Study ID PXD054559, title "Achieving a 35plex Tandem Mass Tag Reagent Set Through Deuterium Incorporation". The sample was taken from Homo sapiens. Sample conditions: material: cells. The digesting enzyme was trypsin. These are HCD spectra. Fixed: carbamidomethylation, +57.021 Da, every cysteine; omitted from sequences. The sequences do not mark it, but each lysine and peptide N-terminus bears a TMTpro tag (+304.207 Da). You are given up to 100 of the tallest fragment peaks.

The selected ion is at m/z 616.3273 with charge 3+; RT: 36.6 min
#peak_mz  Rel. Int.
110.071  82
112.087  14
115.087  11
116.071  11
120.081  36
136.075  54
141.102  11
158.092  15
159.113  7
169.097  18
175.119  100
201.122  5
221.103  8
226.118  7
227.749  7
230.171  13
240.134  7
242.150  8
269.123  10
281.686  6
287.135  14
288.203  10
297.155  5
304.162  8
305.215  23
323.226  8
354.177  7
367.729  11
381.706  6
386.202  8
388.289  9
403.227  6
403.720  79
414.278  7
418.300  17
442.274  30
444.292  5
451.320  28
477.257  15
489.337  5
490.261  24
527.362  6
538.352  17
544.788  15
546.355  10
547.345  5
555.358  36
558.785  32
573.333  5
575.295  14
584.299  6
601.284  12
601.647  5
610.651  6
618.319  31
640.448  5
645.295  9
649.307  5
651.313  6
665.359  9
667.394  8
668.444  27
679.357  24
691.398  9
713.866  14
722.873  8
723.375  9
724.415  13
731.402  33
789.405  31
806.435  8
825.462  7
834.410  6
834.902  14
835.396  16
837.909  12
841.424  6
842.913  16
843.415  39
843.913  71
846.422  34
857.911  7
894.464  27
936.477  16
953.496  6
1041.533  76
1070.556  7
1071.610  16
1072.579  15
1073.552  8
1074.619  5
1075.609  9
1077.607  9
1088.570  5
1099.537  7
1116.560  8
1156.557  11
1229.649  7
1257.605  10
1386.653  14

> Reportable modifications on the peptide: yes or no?
No modification to report.

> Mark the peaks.
y1 175.119 | y2 304.162 | y3 403.227 | y4 490.261 | y5 618.319 | y6 731.402 | y7 894.464 | y8 1041.533 | y9 1156.557 | y10 1257.605 | y11 1386.653 | b3 691.398 | b4 806.435 | b4(2+) 403.720 | b5 953.496 | b5(2+) 477.257 | b6 1116.560 | b6(2+) 558.785 | b7 1229.649 | b8(2+) 679.357 | b9(2+) 722.873 | y1-NH3 158.092 | y2-NH3 287.135 | y3-NH3 386.202 | y5-NH3 601.284 | b2-NH3 573.333 | b4-NH3 789.405 | b5-NH3 936.477 | b6-NH3 1099.537 | b9-H2O(2+) 713.866 | a6 1088.570 | p-NH3(3+) 610.651 | int(LQ) 242.150 | imm. R-NH3 112.087 | imm. F 120.081 | imm. Y 136.075 | intact tag 305.215 | b9(2+) M+1 723.375

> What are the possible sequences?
{"RETDFYLQSVER": 0.99}

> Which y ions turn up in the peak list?
y1, y2, y3, y4, y5, y6, y7, y8, y9, y10 and y11.

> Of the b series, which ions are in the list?
b3, b4, b5, b6, b7, b8 and b9.